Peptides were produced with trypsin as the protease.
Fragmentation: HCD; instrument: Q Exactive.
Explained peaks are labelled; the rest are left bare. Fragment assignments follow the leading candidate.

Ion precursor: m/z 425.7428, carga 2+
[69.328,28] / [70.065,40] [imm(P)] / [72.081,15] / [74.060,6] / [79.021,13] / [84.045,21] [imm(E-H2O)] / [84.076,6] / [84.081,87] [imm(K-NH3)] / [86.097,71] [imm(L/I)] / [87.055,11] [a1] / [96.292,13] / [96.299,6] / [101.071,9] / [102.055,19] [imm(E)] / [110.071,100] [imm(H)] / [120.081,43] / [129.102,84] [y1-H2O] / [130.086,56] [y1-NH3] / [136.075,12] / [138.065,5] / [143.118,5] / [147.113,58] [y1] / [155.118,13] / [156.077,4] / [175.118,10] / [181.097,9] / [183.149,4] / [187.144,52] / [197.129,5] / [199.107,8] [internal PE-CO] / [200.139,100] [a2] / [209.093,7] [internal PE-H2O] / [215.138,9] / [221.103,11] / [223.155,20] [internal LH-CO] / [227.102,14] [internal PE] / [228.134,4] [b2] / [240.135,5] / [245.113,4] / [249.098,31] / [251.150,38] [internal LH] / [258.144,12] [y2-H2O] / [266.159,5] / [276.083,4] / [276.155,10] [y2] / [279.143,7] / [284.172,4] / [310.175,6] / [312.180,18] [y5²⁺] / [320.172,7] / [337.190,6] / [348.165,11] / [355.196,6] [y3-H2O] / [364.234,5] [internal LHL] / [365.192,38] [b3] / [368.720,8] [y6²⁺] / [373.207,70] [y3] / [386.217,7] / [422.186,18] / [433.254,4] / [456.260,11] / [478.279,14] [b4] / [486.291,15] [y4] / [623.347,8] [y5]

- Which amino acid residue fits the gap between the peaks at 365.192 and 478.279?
  The gap amounts to 113.087; the matching residue is leucine or isoleucine (L/I) at residue mass 113.084.

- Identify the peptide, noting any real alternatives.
    [+57.0215]-GLHLPEK | highly likely

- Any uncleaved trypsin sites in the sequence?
  None were missed.